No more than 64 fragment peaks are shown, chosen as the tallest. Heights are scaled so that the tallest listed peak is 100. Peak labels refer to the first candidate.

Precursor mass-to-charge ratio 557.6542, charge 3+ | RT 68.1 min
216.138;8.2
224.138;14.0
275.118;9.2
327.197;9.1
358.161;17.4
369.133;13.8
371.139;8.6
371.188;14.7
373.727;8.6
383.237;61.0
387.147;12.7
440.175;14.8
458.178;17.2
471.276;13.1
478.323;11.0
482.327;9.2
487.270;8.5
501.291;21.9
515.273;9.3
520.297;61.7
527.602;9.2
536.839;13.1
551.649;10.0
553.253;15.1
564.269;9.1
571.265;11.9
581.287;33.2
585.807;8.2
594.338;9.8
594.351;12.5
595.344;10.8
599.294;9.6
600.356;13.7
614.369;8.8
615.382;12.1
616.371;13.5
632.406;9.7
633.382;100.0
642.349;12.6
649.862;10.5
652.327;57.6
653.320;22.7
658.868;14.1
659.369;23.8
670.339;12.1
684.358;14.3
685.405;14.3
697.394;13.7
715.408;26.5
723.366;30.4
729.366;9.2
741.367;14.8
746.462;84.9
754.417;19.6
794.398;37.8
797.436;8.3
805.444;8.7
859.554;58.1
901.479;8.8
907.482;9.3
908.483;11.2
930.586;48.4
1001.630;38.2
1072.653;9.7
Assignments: 224.14 b2-H2O | 358.16 int. LED | 383.24 y3 | 387.15 int. EDAA | 501.29 int. IIHH | 520.30 y4 | 536.84 y10^2 | 551.65 parent-H2O^3 | 581.29 b5-H2O | 594.35 y11^2 | 599.29 b5 | 633.38 y5 | 649.86 y12-H2O^2 | 652.33 b6-H2O | 653.32 b6-NH3 | 658.87 y12^2 | 670.34 b6 | 715.41 y13^2 | 723.37 b7-H2O | 741.37 b7 | 746.46 y6 | 754.42 b14-NH3^2 | 794.40 b8-H2O | 859.55 y7 | 907.48 b9-H2O | 908.48 b9-NH3 | 930.59 y8 | 1001.63 y9 | 1072.65 y10
Possible identities:
- QILEDAAALIIHHVK - 99%
PTMs: none
Calculated mass: 1669.9515 Da
Error: -6.4 ppm
Cleavages seen: 11 of 14
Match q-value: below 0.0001
Source protein: Paired amphipathic helix protein Sin3a (SIN3A, Q96ST3)
Taxon: Homo sapiens
Neutral mass: 1669.941 Da

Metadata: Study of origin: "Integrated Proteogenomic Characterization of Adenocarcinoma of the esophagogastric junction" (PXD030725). Material from Homo sapiens was analysed. Digested with trypsin. Measured on autoflex.